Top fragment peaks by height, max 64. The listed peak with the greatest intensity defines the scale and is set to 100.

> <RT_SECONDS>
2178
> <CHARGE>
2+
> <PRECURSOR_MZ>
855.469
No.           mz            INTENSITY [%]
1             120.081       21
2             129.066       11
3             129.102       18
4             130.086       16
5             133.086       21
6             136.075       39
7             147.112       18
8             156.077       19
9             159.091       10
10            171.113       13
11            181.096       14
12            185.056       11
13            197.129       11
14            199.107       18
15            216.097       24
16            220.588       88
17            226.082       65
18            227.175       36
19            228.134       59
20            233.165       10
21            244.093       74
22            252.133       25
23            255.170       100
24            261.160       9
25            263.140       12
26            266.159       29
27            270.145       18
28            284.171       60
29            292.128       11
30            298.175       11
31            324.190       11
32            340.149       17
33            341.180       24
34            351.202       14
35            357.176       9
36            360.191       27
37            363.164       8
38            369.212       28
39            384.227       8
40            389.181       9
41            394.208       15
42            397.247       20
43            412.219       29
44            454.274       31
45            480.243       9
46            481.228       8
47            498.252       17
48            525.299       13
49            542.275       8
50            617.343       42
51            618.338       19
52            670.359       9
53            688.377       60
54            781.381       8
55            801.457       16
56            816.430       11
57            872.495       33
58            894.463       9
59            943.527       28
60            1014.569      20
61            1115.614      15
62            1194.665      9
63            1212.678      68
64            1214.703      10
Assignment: [+27.9949]-IINEPTAAAIAYGLHK (moderate)
Neutral mass: 1708.923 Da
Peak labels: y1-H2O (129.102) | y1-NH3 (130.086) | imm. Y (136.075) | y1 (147.112) | internal GL (171.113) | internal PT-H2O (181.096) | internal PT (199.107) | internal NE-CO (216.097) | internal NE-H2O (226.082) | a2 (227.175) | internal IN (228.134) | internal NE (244.093) | internal PTA-H2O (252.133) | b2 (255.170) | y2-H2O (266.159) | internal PTA (270.145) | y2 (284.171) | internal AYG (292.128) | internal PTAA (341.180) | b3-H2O (351.202) | internal INE (357.176) | b3 (369.212) | internal PTAAA (412.219) | y4 (454.274) | b4-H2O (480.243) | b4-NH3 (481.228) | b4 (498.252) | internal PTAAAI (525.299) | y5 (617.343) | y6 (688.377) | y7 (801.457) | y8 (872.495) | y9 (943.527) | y10 (1014.569) | y11 (1115.614) | y12-H2O (1194.665) | y12 (1212.678)

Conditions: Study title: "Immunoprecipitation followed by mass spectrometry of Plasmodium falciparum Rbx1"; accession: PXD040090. Species sampled: Plasmodium falciparum 3D7. Sample conditions: genotype: episomal PfRbx1-myc expression; treatment: Myc-Trap immunoprecipitation; extract: anti-Myc immunoprecipitate eluate. Protease: trypsin. Acquired on Q Exactive HF with HCD.